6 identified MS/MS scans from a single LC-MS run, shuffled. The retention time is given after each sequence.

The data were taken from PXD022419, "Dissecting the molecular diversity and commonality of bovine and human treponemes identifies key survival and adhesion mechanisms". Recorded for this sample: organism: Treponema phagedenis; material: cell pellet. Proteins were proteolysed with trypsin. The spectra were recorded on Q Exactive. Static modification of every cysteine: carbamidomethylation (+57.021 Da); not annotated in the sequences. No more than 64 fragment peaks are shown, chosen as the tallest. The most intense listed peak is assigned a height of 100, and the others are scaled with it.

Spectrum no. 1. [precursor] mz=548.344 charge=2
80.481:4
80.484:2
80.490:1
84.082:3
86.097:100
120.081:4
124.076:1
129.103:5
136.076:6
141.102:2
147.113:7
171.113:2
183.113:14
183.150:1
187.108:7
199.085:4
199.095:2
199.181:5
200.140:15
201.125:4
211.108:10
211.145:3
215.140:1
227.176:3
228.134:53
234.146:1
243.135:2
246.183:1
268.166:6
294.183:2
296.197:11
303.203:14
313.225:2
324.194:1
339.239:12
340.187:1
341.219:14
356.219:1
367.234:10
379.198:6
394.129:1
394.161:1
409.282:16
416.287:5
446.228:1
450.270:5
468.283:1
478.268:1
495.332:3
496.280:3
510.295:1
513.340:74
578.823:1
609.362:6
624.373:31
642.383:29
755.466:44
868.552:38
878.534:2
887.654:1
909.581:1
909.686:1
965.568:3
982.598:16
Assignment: INLIEPLGVK
Est. probability: 0.99
Fragment matches: [(84.082, "imm K-NH3"), (86.097, "imm L/I"), (129.103, "y1-H2O"), (147.113, "y1"), (171.113, "int LG"), (183.150, "int PL-CO"), (199.181, "int LI-CO"), (200.140, "a2"), (211.108, "b2-NH3"), (211.145, "int PL"), (215.140, "int IE-CO"), (227.176, "int LI"), (228.134, "b2"), (243.135, "int IE"), (246.183, "y2"), (268.166, "int PLG"), (303.203, "y3"), (313.225, "a3"), (324.194, "b3-NH3"), (340.187, "int IEP"), (341.219, "b3"), (356.219, "int LIE"), (367.234, "int PLGV"), (416.287, "y4"), (513.340, "y5"), (624.373, "y6-H2O"), (642.383, "y6"), (755.466, "y7"), (868.552, "y8"), (965.568, "y9-NH3"), (982.598, "y9")]
RT: 56.1 min

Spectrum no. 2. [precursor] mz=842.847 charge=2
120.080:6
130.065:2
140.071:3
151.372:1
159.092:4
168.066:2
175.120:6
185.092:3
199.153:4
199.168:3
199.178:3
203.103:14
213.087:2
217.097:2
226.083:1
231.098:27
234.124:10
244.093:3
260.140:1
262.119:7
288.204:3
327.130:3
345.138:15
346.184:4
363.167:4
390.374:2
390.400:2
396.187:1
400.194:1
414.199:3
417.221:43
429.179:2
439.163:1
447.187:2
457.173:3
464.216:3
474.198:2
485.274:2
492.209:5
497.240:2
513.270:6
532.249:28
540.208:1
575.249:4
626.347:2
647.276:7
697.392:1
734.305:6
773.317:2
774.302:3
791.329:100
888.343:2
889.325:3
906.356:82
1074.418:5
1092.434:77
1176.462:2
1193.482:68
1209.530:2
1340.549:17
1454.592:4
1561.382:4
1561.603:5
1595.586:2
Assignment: TENFTWDGSDDAGNR
Est. probability: 0.99
Fragment matches: [(120.080, "imm F"), (159.092, "imm W"), (175.120, "y1"), (203.103, "a2"), (213.087, "b2-H2O"), (226.083, "int EN-H2O"), (231.098, "b2"), (234.124, "int NF-CO"), (244.093, "int EN"), (262.119, "int NF"), (327.130, "b3-H2O"), (345.138, "b3"), (346.184, "y3"), (363.167, "int NFT"), (400.194, "y4-NH3"), (417.221, "y4"), (464.216, "a4"), (474.198, "b4-H2O"), (492.209, "b4"), (532.249, "y5"), (575.249, "b5-H2O"), (647.276, "y6"), (734.305, "y7"), (773.317, "y8-H2O"), (774.302, "y8-NH3"), (791.329, "y8"), (888.343, "y9-H2O"), (889.325, "y9-NH3"), (906.356, "y9"), (1074.418, "y10-H2O"), (1092.434, "y10"), (1176.462, "y11-NH3"), (1193.482, "y11"), (1340.549, "y12"), (1454.592, "y13")]
RT: 44.7 min

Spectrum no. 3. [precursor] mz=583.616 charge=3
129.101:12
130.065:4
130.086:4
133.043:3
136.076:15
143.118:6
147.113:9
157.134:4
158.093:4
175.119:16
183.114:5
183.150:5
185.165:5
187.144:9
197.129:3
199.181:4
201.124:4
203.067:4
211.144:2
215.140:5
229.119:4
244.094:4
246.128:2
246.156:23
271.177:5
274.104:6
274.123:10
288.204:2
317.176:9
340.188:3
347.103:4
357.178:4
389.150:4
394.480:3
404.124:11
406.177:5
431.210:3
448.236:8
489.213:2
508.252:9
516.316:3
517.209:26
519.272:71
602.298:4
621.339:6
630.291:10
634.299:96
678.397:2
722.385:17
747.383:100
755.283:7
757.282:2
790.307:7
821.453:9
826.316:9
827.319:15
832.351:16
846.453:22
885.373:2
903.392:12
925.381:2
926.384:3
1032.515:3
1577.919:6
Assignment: LCDQISDAVLDACLR
Est. probability: 0.99
Fragment matches: [(133.043, "imm C(cam)"), (158.093, "y1-NH3"), (175.119, "y1"), (183.114, "int IS-H2O"), (201.124, "int IS"), (203.067, "int SD"), (229.119, "int LD"), (244.094, "int DQ"), (246.128, "a2"), (271.177, "y2-NH3"), (274.104, "int SDA"), (274.123, "b2"), (288.204, "y2"), (347.103, "int DAC"), (357.178, "int DQI"), (389.150, "b3"), (404.124, "int CDQ"), (431.210, "y3-NH3"), (448.236, "y3"), (489.213, "a4"), (508.252, "y9-NH3 2+"), (517.209, "b4"), (519.272, "y4"), (602.298, "a5"), (630.291, "b5"), (634.299, "y5"), (747.383, "y6"), (832.351, "b7"), (846.453, "y7"), (885.373, "b8-H2O"), (903.392, "b8"), (1032.515, "y9")]
Likely co-fragmented peptide: NMHADADAVVTLFDAR (3+), giving y2 246.156, y5 621.339, y6 722.385, b7 755.283, y7 821.453, b8 826.316, b9 925.381
RT: 60.0 min

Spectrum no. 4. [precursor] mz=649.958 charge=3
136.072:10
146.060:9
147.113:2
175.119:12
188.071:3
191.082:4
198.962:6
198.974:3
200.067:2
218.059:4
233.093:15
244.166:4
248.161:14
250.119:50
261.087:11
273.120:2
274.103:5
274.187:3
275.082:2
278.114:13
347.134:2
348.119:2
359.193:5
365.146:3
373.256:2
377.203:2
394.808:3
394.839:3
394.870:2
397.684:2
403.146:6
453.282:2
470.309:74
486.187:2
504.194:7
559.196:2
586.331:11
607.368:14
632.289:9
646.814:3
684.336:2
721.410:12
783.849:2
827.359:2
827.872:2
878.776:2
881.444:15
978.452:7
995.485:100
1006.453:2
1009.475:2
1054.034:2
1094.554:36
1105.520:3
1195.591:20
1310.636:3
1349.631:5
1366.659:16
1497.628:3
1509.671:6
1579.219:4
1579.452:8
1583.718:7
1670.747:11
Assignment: NYSGCGNTVNCNHPVVR
Est. probability: 0.99
Fragment matches: [(175.119, "y1"), (218.059, "int GC"), (250.119, "a2"), (261.087, "b2-NH3"), (273.120, "int GNT"), (274.187, "y2"), (275.082, "int NC"), (278.114, "b2"), (347.134, "b3-H2O"), (348.119, "b3-NH3"), (365.146, "b3"), (373.256, "y3"), (453.282, "y4-NH3"), (470.309, "y4"), (607.368, "y5"), (646.814, "y11-NH3 2+"), (721.410, "y6"), (783.849, "y14-NH3 2+"), (827.359, "y15-NH3 2+"), (881.444, "y7"), (978.452, "y8-NH3"), (995.485, "y8"), (1094.554, "y9"), (1195.591, "y10"), (1349.631, "y12-NH3"), (1366.659, "y12"), (1509.671, "y13-NH3"), (1583.718, "y14"), (1670.747, "y15")]
RT: 25.0 min

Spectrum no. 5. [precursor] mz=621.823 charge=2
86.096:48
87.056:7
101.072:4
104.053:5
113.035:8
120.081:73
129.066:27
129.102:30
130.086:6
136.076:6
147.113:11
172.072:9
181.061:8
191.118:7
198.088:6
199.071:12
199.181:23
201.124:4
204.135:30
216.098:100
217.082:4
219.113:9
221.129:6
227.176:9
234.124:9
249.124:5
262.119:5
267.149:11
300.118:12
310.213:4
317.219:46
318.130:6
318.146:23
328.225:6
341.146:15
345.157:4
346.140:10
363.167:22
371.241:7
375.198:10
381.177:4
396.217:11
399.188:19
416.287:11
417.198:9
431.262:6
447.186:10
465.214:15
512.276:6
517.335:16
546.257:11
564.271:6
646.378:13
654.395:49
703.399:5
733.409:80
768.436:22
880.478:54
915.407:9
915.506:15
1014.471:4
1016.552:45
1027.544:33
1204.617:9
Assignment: TNFFSETVLGK
Est. probability: 0.99
Fragment matches: [(86.096, "imm L/I"), (87.056, "imm N"), (120.081, "imm F"), (129.102, "y1-H2O"), (130.086, "y1-NH3"), (147.113, "y1"), (198.088, "b2-H2O"), (199.071, "b2-NH3"), (201.124, "int TV"), (204.135, "y2"), (216.098, "b2"), (217.082, "int SE"), (234.124, "int NF-CO"), (262.119, "int NF"), (300.118, "int SET-H2O"), (317.219, "y3"), (318.130, "int SET"), (345.157, "b3-H2O"), (346.140, "b3-NH3"), (363.167, "b3"), (416.287, "y4"), (417.198, "int SETV"), (517.335, "y5"), (646.378, "y6"), (733.409, "y7"), (880.478, "y8"), (1027.544, "y9")]
Likely co-fragmented peptide: LITFNPLTAPR (2+), giving b2 227.176, b3 328.225, y6 654.395, y7 768.436, y8 915.506, y9 1016.552
RT: 57.7 min

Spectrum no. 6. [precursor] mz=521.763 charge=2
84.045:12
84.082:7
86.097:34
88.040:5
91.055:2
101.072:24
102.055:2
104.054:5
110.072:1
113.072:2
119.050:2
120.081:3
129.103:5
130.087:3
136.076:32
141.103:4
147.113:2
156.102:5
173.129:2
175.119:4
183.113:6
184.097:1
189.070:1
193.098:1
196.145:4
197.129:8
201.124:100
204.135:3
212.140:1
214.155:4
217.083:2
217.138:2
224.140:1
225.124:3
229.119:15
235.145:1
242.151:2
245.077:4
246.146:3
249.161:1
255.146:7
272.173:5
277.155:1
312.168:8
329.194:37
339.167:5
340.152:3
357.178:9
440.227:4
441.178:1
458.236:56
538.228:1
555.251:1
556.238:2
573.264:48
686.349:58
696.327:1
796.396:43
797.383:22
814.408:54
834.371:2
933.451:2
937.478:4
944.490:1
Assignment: DIQIDEGPR
Est. probability: 0.99
Fragment matches: [(84.045, "imm E-H2O"), (86.097, "imm L/I"), (88.040, "a1"), (101.072, "imm Q"), (102.055, "imm E"), (175.119, "y1"), (201.124, "a2"), (214.155, "int IQ-CO"), (217.083, "int DE-CO"), (229.119, "b2"), (242.151, "int IQ"), (245.077, "int DE"), (255.146, "y2-NH3"), (272.173, "y2"), (312.168, "y3-NH3"), (329.194, "y3"), (339.167, "b3-H2O"), (340.152, "b3-NH3"), (357.178, "b3"), (440.227, "y4-H2O"), (458.236, "y4"), (555.251, "y5-H2O"), (556.238, "y5-NH3"), (573.264, "y5"), (686.349, "y6"), (696.327, "b6-H2O"), (796.396, "y7-H2O"), (797.383, "y7-NH3"), (814.408, "y7")]
RT: 36.4 min